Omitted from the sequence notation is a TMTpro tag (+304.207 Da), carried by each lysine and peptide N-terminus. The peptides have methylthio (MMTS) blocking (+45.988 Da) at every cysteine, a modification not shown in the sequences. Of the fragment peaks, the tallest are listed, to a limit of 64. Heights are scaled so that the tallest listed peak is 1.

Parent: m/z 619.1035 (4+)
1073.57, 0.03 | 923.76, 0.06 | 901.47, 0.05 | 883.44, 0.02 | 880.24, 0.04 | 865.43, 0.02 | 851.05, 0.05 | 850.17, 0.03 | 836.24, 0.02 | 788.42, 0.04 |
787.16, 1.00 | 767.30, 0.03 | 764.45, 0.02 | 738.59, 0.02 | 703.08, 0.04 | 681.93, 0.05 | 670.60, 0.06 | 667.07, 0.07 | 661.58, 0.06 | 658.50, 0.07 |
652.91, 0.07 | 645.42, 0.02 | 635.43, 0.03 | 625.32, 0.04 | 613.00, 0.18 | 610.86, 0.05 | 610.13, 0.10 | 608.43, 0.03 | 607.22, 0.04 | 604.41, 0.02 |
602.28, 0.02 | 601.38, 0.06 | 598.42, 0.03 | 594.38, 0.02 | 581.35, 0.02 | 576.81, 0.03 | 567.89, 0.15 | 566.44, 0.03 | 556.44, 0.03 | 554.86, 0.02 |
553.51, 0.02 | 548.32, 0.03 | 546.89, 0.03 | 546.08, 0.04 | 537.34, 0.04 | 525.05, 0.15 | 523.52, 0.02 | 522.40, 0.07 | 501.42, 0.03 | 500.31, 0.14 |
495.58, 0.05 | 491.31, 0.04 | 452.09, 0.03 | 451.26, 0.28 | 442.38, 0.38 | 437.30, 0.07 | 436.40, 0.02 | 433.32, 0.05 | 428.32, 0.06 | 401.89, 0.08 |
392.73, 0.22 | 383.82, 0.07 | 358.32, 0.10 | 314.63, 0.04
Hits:
1) SVHSSVPLLN[+0.9840]SKDPIDR, 0.98
Theoretical neutral mass: 2472.3833 Da
Error: +0.6 ppm
Matched intensity: 57%
Cleavages seen: 8 of 16
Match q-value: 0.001
Protein's organism: Homo sapiens
Order taken from the database: S1-V2, H3-S4, S5-V6, S11-D13, P14-R17
Explained peaks: [(787.16, "y11++"), (442.38, "b6-H2O++"), (451.26, "b6++"), (392.73, "b5-H2O++"), (613.00, "b9++"), (567.89, "y7++"), (500.31, "y4"), (610.13, "y14-H2O+++ or b3-H2O"), (358.32, "b4++"), (681.93, "y9++"), (901.47, "b6"), (491.31, "b2"), (501.42, "y4 13C"), (738.59, "y10++")]

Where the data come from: The sample was prepared from Homo sapiens. Sample details: strain: neuroblastoma cell line expressing inducible ALK-BirA*; material: cells; extract: streptavidin pull-down of biotinylated proteins. Protein cleavage by trypsin. Peptides were fragmented with CID and the spectra were recorded on Orbitrap Fusion Lumos. The fragment scans are low resolution (about ±0.5 m/z).